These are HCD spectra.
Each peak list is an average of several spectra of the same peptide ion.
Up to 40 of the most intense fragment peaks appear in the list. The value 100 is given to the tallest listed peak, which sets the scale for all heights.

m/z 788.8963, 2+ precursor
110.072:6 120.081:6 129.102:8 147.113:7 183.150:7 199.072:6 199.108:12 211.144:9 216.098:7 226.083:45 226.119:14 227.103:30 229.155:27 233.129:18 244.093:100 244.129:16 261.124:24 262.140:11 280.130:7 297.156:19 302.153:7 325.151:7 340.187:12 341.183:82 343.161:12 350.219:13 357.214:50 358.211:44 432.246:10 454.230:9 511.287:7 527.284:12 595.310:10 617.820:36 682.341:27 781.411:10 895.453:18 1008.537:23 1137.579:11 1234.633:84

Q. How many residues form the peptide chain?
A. 14 residues long.

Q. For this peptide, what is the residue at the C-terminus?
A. It is lysine (K).

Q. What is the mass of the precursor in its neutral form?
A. First m/z − 1.00728, then × 2: 1575.778 Da.

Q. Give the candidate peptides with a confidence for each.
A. ENVPELNVSYGIDK (prob. 99%)

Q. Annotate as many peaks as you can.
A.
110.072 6 unassigned
120.081 6 unassigned
129.102 8 y1-H2O
147.113 7 y1
183.150 7 unassigned
199.072 6 unassigned
199.108 12 internal PE-CO
211.144 9 unassigned
216.098 7 a2
226.083 45 b2-H2O
226.119 14 unassigned
227.103 30 internal PE
229.155 27 unassigned
233.129 18 unassigned
244.093 100 b2
244.129 16 y2-H2O
261.124 24 unassigned
262.140 11 y2
280.130 7 unassigned
297.156 19 unassigned
302.153 7 unassigned
325.151 7 b3-H2O
340.187 12 internal PEL
341.183 82 unassigned
343.161 12 b3
350.219 13 unassigned
357.214 50 y3-H2O
358.211 44 unassigned
432.246 10 y4
454.230 9 internal PELN
511.287 7 unassigned
527.284 12 unassigned
595.310 10 y5
617.820 36 y11 2+
682.341 27 b6
781.411 10 y7
895.453 18 b8
1008.537 23 y9
1137.579 11 y10
1234.633 84 y11

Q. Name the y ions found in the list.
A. y1, y2, y4, y5, y7, y9, y10 and y11.

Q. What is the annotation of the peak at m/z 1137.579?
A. Peak at m/z 1137.579, assigned y10: the last 10 residues (ELNVSYGIDK), charge 1+.

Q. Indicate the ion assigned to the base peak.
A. Ion b2 is the peak at m/z 244.093: the first 2 residues (EN), charge 1+.

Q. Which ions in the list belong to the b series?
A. b2, b3, b6 and b8.